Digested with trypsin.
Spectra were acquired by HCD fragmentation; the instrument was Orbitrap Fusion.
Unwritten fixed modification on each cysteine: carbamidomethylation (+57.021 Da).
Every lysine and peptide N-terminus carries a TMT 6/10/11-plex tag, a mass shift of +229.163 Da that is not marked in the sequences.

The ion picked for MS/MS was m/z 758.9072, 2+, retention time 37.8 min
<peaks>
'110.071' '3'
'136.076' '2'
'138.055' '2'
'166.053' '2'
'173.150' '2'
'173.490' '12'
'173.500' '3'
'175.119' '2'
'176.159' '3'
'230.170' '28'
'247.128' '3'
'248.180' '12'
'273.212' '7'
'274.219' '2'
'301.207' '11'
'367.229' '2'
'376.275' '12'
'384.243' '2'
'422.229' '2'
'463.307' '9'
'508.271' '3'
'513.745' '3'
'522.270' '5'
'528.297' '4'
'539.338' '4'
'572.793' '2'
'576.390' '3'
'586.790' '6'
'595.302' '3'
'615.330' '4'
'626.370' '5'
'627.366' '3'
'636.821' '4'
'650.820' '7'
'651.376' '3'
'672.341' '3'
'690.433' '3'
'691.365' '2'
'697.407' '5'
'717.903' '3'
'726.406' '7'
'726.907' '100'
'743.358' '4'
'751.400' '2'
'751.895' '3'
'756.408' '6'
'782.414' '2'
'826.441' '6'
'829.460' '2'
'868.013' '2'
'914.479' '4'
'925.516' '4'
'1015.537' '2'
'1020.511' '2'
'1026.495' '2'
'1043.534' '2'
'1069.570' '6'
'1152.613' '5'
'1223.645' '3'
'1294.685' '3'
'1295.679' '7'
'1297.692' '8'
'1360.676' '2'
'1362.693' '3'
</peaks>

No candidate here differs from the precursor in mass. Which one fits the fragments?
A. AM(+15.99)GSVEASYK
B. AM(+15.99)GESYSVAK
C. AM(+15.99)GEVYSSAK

(A)
Matches among the b and y ions: 9 for A, 3 for B and 3 for C.

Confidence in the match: secure
Ions assigned: 136.076 = immonium Y, 230.170 = cleaved tag, 273.212 = a1, 301.207 = b1, 376.275 = y1, 384.243 = b2-CH4SO, 528.297 = b4-CH4SO, 539.338 = y2, 626.370 = y3, 627.366 = b5-CH4SO, 691.365 = b5, 697.407 = y4, 726.907 = precursor-CH4SO++, 756.408 = b6-CH4SO, 826.441 = y5, 914.479 = b8-CH4SO, 925.516 = y6, 1069.570 = y8, 1152.613 = y9-CH4SO